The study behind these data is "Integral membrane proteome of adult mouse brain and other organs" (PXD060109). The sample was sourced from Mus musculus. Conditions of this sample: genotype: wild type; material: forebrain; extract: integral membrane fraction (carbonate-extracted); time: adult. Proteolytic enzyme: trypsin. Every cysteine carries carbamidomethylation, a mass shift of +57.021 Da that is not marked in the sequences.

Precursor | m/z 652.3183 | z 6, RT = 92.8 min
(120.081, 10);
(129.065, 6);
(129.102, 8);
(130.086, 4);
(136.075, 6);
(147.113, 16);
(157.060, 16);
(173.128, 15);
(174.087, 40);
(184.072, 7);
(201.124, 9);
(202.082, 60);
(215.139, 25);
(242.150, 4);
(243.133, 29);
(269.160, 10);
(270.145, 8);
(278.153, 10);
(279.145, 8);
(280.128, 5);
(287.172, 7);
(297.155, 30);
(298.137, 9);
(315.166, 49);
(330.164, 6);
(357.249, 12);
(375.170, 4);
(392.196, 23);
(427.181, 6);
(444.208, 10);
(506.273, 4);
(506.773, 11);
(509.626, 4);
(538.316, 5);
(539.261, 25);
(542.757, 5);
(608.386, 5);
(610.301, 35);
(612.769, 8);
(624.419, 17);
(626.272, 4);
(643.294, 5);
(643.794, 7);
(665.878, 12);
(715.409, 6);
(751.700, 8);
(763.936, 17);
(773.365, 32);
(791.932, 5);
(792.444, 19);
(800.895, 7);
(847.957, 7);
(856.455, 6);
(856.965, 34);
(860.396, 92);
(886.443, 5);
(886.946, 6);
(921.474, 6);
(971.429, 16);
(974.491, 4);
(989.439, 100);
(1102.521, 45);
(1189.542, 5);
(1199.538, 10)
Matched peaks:
y(1) 147.113
y(3) 357.249
y(9)++ 538.316
y(12)++ 665.878
y(16)++ 886.443
y(21)+++ 751.700
y(1)-H2O 129.102
y(1)-NH3 130.086
b(11)-H2O++ 612.769
immonium F 120.081
y(16)++ 13C 886.946
Rank 1: TPSELHNDNFSLSTIAEGSHPNDDPSAPHKIQDPLK (low)
Measured neutral mass: 3907.866 Da
Looks chimeric with: NSLESYAFNMK (2+), giving b(2) 202.082, y(2) 278.153, b(3) 315.166, y(3) 392.196, b(4) 444.208, y(4) 539.261, y(5) 610.301, y(6) 773.365, y(7) 860.396, y(8) 989.439, y(9) 1102.521